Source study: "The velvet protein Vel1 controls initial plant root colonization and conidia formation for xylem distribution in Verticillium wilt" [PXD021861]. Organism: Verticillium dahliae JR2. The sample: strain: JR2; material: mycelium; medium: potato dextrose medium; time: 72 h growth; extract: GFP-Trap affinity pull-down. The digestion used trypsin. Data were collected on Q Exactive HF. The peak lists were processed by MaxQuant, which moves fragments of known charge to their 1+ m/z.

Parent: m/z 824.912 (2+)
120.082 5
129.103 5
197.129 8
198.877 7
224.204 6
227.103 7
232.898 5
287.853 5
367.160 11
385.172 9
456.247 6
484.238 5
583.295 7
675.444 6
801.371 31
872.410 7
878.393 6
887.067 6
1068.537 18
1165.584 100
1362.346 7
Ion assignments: {"801.371": "y(9)", "872.410": "y(10)", "1068.537": "y(12)", "1165.584": "y(13)", "583.295": "y(13)(2+)", "197.129": "b(2)", "484.238": "b(5)", "129.103": "y(1)-18", "456.247": "a(5)", "227.103": "internal PE", "385.172": "internal PESA"}
Candidate sequences:
  VPESAPPVAPADGEGGAK | 0.90
Chemical formula: C71H113N19O26
Backbone bonds with an ion: 5 of 17
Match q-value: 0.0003
Organism: Verticillium dahliae